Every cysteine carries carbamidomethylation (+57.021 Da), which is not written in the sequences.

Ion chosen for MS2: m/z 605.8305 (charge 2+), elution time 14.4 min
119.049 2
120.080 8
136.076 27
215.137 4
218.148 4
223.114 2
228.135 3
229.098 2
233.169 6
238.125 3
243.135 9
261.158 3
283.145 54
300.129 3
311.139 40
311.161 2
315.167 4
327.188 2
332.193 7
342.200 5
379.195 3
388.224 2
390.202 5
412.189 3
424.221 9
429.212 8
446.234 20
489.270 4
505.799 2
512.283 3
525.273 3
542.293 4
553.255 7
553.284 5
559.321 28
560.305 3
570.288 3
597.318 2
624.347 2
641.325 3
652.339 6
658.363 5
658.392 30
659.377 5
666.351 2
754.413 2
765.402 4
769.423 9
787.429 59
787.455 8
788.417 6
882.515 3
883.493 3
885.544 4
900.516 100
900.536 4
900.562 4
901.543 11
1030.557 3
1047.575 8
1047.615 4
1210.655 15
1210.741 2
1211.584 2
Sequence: YFLEVINNAK
Confidence: confident
Modified residues: none; Formula: C57H87N13O16; Monoisotopic mass: 1209.6394 Da; Error: +5.8 ppm; Bond coverage: 8 of 9; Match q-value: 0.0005; Residues whose order the peaks leave open: A9-K10
Interpreted peaks:
900.516,y8+
787.429,y7+
283.145,a2+
311.139,b2+
658.392,y6+
559.321,y5+
136.076,imm. Y
446.234,y4+
424.221,b3+
243.135,int(LE)
769.423,y7-H2O+
429.212,y4-NH3+
120.080,imm. F
1047.575,y9+
332.193,y3+
652.339,b5+
342.200,int(LEV)
390.202,int(FLE)
542.293,y5-NH3+
315.167,y3-NH3+
218.148,y2+
489.270,int(FLEV)
215.137,int(LE-CO)
882.515,y8-H2O+
261.158,int(FL)
228.135,int(IN)
883.493,y8-NH3+
1030.557,y9-NH3+
300.129,int(NNA)
597.318,precursor-NH3++

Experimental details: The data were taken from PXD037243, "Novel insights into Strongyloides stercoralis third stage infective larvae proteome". Sample species: Strongyloides stercoralis. Experimental condition: material: infective third-stage larvae (iL3); time: 3 days agar plate culture; extract: RapiGest SF in TEAB lysate, tryptic digest. The digesting enzyme was trypsin. Analysis was carried out on TripleTOF 5600.